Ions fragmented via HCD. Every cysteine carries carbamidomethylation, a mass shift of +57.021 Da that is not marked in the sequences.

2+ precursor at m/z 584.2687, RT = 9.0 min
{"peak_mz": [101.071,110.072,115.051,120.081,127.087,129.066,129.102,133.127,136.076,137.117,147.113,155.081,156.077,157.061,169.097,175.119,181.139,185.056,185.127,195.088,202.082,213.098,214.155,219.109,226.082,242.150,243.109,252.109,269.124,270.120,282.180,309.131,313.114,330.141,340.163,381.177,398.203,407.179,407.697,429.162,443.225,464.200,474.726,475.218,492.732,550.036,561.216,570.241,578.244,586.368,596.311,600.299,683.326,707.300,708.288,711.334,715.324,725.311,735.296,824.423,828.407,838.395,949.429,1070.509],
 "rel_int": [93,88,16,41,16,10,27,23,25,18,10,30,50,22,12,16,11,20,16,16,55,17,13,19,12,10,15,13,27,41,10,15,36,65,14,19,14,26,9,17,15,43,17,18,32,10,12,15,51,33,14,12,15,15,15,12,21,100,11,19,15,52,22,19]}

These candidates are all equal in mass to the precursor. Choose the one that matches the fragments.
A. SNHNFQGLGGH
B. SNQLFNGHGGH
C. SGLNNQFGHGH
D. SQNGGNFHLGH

B, namely SNQLFNGHGGH.

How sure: secure, 99%
Explained peaks: {"101.071": "imm(Q)", "110.072": "imm(H)", "115.051": "int(GG)", "120.081": "imm(F)", "156.077": "y1", "185.056": "b2-NH3", "195.088": "y2-H2O", "202.082": "b2", "213.098": "y2", "214.155": "int(QL-CO)", "242.150": "int(QL)", "243.109": "int(NQ)", "252.109": "y3-H2O", "270.120": "y3", "309.131": "int(NGH)", "313.114": "b3-NH3", "330.141": "b3", "407.179": "y4", "443.225": "b4", "464.200": "y5", "475.218": "y9-NH3++", "561.216": "y6-NH3", "578.244": "y6", "708.288": "y7-NH3", "725.311": "y7", "838.395": "y8", "949.429": "y9-NH3"}